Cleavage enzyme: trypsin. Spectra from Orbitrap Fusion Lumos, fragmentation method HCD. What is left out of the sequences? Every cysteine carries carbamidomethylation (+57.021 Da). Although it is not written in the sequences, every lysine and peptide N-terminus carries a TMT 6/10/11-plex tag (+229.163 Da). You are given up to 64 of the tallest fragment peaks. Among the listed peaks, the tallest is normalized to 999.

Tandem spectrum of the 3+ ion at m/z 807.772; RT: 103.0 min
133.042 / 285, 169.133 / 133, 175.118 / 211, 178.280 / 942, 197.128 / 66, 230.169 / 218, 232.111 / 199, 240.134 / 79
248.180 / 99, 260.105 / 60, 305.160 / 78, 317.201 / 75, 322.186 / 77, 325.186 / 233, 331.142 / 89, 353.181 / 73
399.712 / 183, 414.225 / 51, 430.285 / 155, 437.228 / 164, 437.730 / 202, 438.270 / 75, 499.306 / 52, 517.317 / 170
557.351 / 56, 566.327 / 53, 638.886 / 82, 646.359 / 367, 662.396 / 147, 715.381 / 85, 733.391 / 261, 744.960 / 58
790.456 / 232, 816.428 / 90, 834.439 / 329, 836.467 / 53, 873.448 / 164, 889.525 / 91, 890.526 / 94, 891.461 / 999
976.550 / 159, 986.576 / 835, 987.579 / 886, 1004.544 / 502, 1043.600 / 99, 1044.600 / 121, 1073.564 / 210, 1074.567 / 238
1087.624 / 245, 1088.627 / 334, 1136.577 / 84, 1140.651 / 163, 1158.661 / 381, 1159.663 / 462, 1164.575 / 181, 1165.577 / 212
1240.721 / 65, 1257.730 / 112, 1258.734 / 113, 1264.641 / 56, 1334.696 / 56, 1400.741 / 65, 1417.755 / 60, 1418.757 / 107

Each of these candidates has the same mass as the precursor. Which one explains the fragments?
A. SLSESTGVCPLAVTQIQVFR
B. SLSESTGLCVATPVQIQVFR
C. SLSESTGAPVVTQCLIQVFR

The answer is B. Matching the b and y ions to the spectrum gives 11 for A, 19 for B and 10 for C.

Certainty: 0.99
Peak annotations: y(1) = 175.118; y(2) = 322.186; y(5) = 662.396; y(6) = 790.456; y(7) = 889.525; y(8) = 986.576; y(9) = 1087.624; y(10) = 1158.661; y(11) = 1257.730; y(12) = 1417.755; b(1) = 317.201; b(2) = 430.285; b(3) = 517.317; b(4) = 646.359; b(5) = 733.391; b(6) = 834.439; b(7) = 891.461; b(8) = 1004.544; b(9) = 1164.575; y(2)-NH3 = 305.160; y(10)-H2O = 1140.651; y(12)-NH3 = 1400.741; b(3)-H2O = 499.306; b(5)-H2O = 715.381; b(6)-H2O = 816.428; b(7)-H2O = 873.448; a(8) = 976.550; a(9) = 1136.577; internal PV-CO = 169.133; internal PV = 197.128; internal CV-CO = 232.111; internal CV = 260.105; internal PVQ = 325.186; internal GLC = 331.142; internal PVQI = 438.270; internal PVQIQ = 566.327; immonium C(cam) = 133.042; cleaved tag = 230.169; y(7) iso1 = 890.526; y(8) iso1 = 987.579; y(10) iso1 = 1159.663; b(9) iso1 = 1165.577; y(11) iso1 = 1258.734